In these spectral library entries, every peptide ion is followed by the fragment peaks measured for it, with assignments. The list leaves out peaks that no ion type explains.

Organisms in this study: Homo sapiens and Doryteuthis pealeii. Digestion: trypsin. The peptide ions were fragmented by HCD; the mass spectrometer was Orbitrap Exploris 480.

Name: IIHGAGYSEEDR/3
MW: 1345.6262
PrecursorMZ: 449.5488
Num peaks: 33
158.09 146 y1-NH3
175.12 889 y1
189.09 286 int(SE-CO)
195.09 228 int(HG)
199.07 82 int(SE-H2O)
199.18 172 a2
217.08 201 int(SE)
251.15 132 int(IH)
266.12 136 int(HGA)
273.12 144 y2-NH3
290.15 588 y2
309.13 53 y5-H2O^2
323.15 348 int(HGAG)
346.22 46 b3-H2O
364.23 260 b3
379.21 50 int(IHGA)
401.18 184 y3-H2O
419.19 999 y3
421.25 103 b4
464.30 45 a5
492.29 119 b5
521.32 110 a6
530.22 290 y4-H2O
548.23 726 y4
549.31 492 b6
551.73 79 y10-H2O^2
617.25 152 y5-H2O
635.26 986 y5
684.38 165 a7
712.38 182 b7
781.40 88 b8-H2O
965.39 74 y9-H2O
983.40 68 y9
Confidence: very high

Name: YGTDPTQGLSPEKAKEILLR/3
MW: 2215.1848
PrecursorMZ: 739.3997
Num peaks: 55
159.08 36 int(GT)
171.11 106 int(GL)
175.12 187 y1
181.10 35 int(PT-H2O)
185.09 42 int(SP)
193.10 133 a2
199.07 70 int(TD-H2O)
199.11 108 int(PT)
213.09 39 int(DP)
217.08 73 int(TD)
221.09 488 b2
227.10 50 int(PE)
256.09 63 int(GTD-H2O)
274.10 44 int(GTD)
288.20 45 y2
304.13 74 b3-H2O
309.15 90 int(PTQ-H2O)
314.13 41 int(TDP)
322.14 133 b3
327.16 74 int(PTQ)
355.20 43 int(PEK)
384.19 65 int(PTQG)
401.29 51 y3
419.15 111 b4-H2O
437.16 228 b4
485.82 64 y8^2
497.27 45 int(PTQGL)
514.37 98 y4
584.30 53 int(PTQGLS)
598.87 194 y10^2
642.39 196 y11^2
643.41 141 y5
698.93 49 y12^2
727.44 385 y13^2
733.40 46 p-H2O^3
733.73 90 p-NH3^3
771.50 130 y6
782.46 47 y14-H2O^2
782.96 201 y14-NH3^2
791.47 202 y14^2
841.99 250 y15^2
842.54 111 y7
881.51 73 y16-H2O^2
882.01 134 y16-NH3^2
890.52 999 y16^2
948.03 145 y17^2
970.64 88 y8
998.55 67 y18^2
999.05 97 y18^2 iso1
1027.06 165 y19^2
1027.56 233 y19^2 iso1
1196.73 413 y10
1283.76 250 y11
1396.85 34 y12
1453.87 114 y13
Confidence: very high

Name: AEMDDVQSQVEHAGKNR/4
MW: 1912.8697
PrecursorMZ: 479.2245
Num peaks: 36
173.09 999 a2
175.12 294 y1
198.09 110 int(QS-H2O)
201.09 730 b2
216.10 501 int(QS)
231.06 136 int(DD)
247.07 158 int(MD)
289.16 90 y2
315.16 110 int(VQS)
330.13 97 int(DDV)
341.69 381 y6^2
362.10 700 int(MDD)
397.21 155 y7-H2O^2
406.21 190 y7^2
447.15 104 b4
455.75 427 y8^2
474.28 514 y4
510.77 133 y9-H2O^2
511.26 341 y9-NH3^2
519.77 128 y9^2
545.31 655 y5
554.78 90 y10-NH3^2
562.18 352 b5
563.29 983 y10^2
618.31 197 y11-H2O^2
618.81 846 y11-NH3^2
627.32 187 y11^2
682.37 584 y6
734.37 121 y13^2
783.37 103 y14-NH3^2
791.88 129 y14^2
792.38 150 y14^2 iso1
811.42 530 y7
910.48 379 y8
1038.55 88 y9
1125.57 85 y10
Confidence: very high